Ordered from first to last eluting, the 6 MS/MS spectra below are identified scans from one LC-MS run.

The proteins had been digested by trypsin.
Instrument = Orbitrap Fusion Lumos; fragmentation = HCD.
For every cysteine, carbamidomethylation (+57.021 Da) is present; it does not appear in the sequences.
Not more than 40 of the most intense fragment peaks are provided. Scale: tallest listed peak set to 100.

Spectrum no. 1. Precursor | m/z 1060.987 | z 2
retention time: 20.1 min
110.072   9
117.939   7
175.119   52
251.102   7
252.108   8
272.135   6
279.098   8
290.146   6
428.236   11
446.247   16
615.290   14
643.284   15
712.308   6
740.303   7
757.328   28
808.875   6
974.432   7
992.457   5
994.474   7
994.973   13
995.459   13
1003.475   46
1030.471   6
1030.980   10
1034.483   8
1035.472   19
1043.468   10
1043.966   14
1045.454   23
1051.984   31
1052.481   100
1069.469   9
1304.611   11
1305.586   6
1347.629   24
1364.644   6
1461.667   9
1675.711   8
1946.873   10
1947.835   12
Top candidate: DYLNHNPTNPHWADRDR
Chance of being right: 0.99
Other candidates: none found
Annotated peaks: Imm-H = 110.072, y1 = 175.119, a2 = 251.102, internal NH = 252.108, y2-H2O = 272.135, b2 = 279.098, y2 = 290.146, y3-H2O = 428.236, y3 = 446.247, y5-NH3 = 615.290, b5 = 643.284, b6-NH3 = 740.303, b6 = 757.328, y16-H2O^2 = 994.474, y16-H2O^2 isotope = 994.973, y16^2 = 1003.475, y8-H2O = 1034.483, y8-NH3 = 1035.472, precursor-H2O^2 = 1051.984, precursor-NH3^2 = 1052.481, b9 = 1069.469, y11-NH3 = 1347.629, y11 = 1364.644, y12-NH3 = 1461.667, b14 = 1675.711, b16 = 1946.873

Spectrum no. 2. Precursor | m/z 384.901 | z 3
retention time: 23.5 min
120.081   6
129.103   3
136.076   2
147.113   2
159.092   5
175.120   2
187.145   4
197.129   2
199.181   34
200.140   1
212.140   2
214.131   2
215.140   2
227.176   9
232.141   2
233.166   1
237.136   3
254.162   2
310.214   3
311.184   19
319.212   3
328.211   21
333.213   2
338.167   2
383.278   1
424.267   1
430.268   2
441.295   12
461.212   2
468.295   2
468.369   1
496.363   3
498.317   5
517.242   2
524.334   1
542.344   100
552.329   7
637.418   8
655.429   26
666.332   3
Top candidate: RIILPVNDGR
Chance of being right: 0.90
Other candidates: none found
Annotated peaks: y1 = 175.120, y2-H2O = 214.131, y2 = 232.141, b3 = 383.278, y4 = 461.212, a4 = 468.369, b4 = 496.363

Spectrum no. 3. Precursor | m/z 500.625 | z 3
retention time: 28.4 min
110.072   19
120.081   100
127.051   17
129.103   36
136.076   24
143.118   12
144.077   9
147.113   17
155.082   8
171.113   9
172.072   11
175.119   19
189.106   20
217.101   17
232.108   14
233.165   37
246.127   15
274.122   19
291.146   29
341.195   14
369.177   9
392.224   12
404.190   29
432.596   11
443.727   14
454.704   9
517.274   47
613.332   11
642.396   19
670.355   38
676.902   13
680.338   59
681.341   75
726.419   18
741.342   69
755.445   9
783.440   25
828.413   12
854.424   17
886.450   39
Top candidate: FGPESVLKPELKR
Chance of being right: 0.90
Other candidates: none found
Annotated peaks: Imm-F = 120.081, y1 = 175.119, y11^3 = 432.596, y5 = 642.396, y12^2 = 676.902

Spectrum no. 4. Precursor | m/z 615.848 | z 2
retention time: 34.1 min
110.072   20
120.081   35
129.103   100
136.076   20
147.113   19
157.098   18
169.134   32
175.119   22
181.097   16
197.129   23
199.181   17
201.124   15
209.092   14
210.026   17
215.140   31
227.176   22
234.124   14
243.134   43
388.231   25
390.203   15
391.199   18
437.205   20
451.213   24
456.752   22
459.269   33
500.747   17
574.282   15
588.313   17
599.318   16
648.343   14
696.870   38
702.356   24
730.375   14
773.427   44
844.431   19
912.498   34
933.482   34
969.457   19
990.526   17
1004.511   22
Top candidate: ILAPYINEAAR
Chance of being right: 0.90
Other candidates: none found
Annotated peaks: Imm-Y = 136.076, y1 = 175.119, a2 = 199.181, b2 = 227.176, y8 = 933.482, y9 = 1004.511

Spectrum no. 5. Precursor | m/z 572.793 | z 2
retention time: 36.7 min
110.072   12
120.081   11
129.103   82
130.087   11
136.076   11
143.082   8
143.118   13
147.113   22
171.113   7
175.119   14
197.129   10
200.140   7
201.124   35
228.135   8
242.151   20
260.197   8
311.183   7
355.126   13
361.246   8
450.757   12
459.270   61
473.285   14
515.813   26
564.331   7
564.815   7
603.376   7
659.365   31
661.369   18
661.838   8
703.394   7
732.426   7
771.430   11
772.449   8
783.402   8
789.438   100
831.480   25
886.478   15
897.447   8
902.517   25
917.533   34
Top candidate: EENLWQVAR
Chance of being right: 0.90
Other candidates: none found
Annotated peaks: y1 = 175.119, b3-H2O = 355.126, y4 = 473.285, y5 = 659.365, y6 = 772.449
Probably co-isolated: DLKGEIETLK (2+, m/z 573.33): y1 = 147.113, y2 = 260.197, y3 = 361.246, y5 = 603.376, y7 = 789.438, y8 = 917.533

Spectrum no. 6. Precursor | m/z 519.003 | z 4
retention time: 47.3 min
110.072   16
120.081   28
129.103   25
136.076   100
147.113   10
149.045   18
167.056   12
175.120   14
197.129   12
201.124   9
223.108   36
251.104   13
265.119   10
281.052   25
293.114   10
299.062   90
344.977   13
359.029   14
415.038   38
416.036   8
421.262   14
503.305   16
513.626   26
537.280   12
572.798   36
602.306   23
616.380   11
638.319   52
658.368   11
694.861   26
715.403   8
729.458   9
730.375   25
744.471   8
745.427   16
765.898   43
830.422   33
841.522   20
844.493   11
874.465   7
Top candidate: YSYEAALMALHDRDVYR
Chance of being right: 0.99
Other candidates: none found
Annotated peaks: Imm-H = 110.072, Imm-Y = 136.076, y1 = 175.120, a2 = 223.108, b2 = 251.104, internal YE-CO = 265.119, internal YE = 293.114, y8^2 = 537.280, y9^2 = 572.798, y10^2 = 638.319, y11^2 = 694.861, y12^2 = 730.375, y13^2 = 765.898, y14^2 = 830.422